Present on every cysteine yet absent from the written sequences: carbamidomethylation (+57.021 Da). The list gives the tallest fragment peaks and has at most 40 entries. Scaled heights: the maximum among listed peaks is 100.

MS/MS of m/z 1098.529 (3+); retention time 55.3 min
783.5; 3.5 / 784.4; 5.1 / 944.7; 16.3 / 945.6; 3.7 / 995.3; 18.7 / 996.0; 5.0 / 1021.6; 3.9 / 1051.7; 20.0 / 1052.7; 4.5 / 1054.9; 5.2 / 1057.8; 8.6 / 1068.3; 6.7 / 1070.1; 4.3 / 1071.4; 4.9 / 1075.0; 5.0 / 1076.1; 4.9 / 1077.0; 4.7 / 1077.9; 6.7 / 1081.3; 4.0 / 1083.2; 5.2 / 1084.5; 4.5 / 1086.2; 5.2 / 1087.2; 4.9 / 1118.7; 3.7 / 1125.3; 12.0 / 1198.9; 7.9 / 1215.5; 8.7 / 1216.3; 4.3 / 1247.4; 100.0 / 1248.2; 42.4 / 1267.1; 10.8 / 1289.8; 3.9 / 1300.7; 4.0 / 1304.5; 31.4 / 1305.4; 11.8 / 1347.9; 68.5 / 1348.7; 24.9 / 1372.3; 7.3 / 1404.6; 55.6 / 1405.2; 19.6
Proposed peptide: SENGVISNPFFLTPEESVYEAEALM(ox)GKYR - 0.90
Modifications: oxidation on M25
Monoisotopic mass: 3292.5598 Da
Cleavages seen: 9 of 28
From protein: Inosine-5'-monophosphate dehydrogenase (guaB, P65169)
Taxon: Staphylococcus aureus
Order not shown by the fragments: S1-V5, P14-R29
What each peak is: y(16) 2+ at 944.7, y(17) 2+ at 995.3, y(18) 2+ at 1051.7, y(19) 2+ at 1125.3, y(20) 2+ at 1198.9, y(21) 2+ at 1247.4, y(22) 2+ at 1304.5, y(23) 2+ at 1347.9, y(24) 2+ at 1404.6, b(8)-NH3 at 784.4

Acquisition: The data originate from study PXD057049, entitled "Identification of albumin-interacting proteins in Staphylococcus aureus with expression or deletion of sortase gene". The sample comes from Staphylococcus aureus. Conditions of this sample: genotype: srtA deletion; treatment: albumin bait; extract: albumin pull-down. Cleavage enzyme: trypsin. The mass spectrometer used was LTQ Orbitrap Elite, with CID as the fragmentation method. Fragment m/z values are accurate only to about 0.5.